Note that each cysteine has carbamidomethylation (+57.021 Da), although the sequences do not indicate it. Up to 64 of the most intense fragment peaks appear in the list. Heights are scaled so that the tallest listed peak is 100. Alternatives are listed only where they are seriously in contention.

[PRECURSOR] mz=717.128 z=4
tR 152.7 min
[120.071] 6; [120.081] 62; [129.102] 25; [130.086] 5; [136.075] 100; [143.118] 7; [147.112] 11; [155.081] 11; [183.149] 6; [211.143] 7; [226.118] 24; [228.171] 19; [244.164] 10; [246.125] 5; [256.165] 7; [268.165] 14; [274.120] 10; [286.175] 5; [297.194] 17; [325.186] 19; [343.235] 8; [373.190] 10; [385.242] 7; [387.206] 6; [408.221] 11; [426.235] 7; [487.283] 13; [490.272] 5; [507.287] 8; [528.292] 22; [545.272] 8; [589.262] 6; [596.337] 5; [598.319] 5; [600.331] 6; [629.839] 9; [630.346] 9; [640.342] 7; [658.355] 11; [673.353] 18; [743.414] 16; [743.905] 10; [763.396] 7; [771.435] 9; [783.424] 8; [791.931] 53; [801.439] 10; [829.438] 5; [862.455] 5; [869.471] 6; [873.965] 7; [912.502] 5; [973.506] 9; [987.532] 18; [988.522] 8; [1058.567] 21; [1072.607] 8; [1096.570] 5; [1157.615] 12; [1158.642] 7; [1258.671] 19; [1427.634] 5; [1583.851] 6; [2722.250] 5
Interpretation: ATLVCLISDFYPGAVTVAWKADGSPVK
Certainty: high, 99%
Mods: only the fixed ones | Chemical formula: C132H205N31O38S | Calculated monoisotopic mass: 2864.4783 Da | Share of listed intensity explained: 76% | Measured neutral mass: 2864.483 Da | Residues whose order the peaks leave open: A1-L3, S8-D9, F10-Y11, G13-V15, A21-D22, G23-S24, P25-V26
Peaks accounted for:
y1 147.11
y3 343.24
y5 487.28
y7 673.35
y8 801.44
y9 987.53
y10 1058.57
y11 1157.62
y12 1258.67
y12++ 629.84
y15++ 743.41
y16++ 791.93
y16+++ 528.29
b3 286.18
b4 385.24
b5 545.27
b6 658.36
b7 771.44
b9 973.51
y1-H2O 129.10
y1-NH3 130.09
y2-H2O 228.17
y8-H2O 783.42
b2-H2O 155.08
b3-H2O 268.17
b6-H2O 640.34
internal PGA 226.12
internal CL-CO 246.13
internal CL 274.12
internal PGAV 325.19
internal LVC 373.19
internal CLI 387.21
internal PGAVT 426.24
immonium F 120.08
immonium Y 136.08
y12++ 13C 630.35

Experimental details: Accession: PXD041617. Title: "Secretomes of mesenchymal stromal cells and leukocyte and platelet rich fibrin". The sample comes from Homo sapiens. Recorded for this sample: material: L-PRF conditioned medium; extract: conditioned medium, 3 kDa ultrafiltration. Cleavage enzyme: trypsin. Acquired on LTQ Orbitrap Elite with HCD.